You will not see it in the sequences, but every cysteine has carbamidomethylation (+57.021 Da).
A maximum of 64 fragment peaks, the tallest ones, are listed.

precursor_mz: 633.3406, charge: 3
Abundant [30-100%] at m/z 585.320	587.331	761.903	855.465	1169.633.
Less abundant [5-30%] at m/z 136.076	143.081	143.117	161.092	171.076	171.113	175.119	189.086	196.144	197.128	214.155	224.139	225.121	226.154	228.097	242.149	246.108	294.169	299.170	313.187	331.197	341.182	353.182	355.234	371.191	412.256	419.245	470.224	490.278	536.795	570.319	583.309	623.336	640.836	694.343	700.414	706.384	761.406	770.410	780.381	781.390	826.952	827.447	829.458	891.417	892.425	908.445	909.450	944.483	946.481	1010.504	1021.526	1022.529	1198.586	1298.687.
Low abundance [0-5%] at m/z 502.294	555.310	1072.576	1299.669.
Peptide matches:
1. STGIQLEPKDELPAMIR	99%
Monoisotopic mass: 1896.9979 Da
Precursor error: +1.1 ppm
Intensity explained: 74%
From protein: Nitroreductase domain-containing protein (BATR1942_19600, A0ABM5M415)
Location: 127-143
Species: Bacillus atrophaeus
Measured neutral mass: 1897.000 Da
Order not fixed by the main ion series: S1-T2, L6-E7, M15-I16
Labelled peaks:
* 587.331 = y5
* 1169.633 = y10
* 855.465 = y15(2+)
* 585.320 = y10(2+)
* 761.903 = y13-NH3(2+)
* 944.483 = y8
* 228.097 = b3-H2O
* 161.092 = a2
* 294.169 = y5(2+)
* 189.086 = b2
* 299.170 = internal GIQ
* 761.406 = y13-H2O(2+)
* 583.309 = b6-NH3
* 770.410 = y13(2+)
* 700.414 = y6
* 490.278 = y4
* 640.836 = y11-H2O(2+)
* 226.154 = internal PK
* 246.108 = b3
* 143.117 = internal GI-CO
* 829.458 = y7
* 175.119 = y1
* 171.076 = b2-H2O
* 706.384 = y12(2+)
* 371.191 = internal QLE
* 827.447 = y14(2+) isotope
* 412.256 = internal GIQL
* 419.245 = y3
* 470.224 = b5-NH3
* 826.952 = y14(2+)
* 353.182 = internal QLE-H2O
* 536.795 = y9(2+)
* 171.113 = internal GI
* 1198.586 = b11
* 341.182 = b4-H2O
* 1072.576 = y9
Looks chimeric with: QLLQYDDVLR (2+, m/z 631.84): b2 242.149, b3 355.234, y4 502.294, y6 780.381, y7 908.445, y8 1021.526

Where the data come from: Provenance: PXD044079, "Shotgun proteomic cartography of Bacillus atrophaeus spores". The sample comes from Bacillus atrophaeus ATCC 9372. Recorded for this sample: strain: ATCC 9372; material: spores; extract: SDS-PAGE single band, trypsin digest. Digestion of the proteins employed trypsin. Which instrument? Q Exactive HF.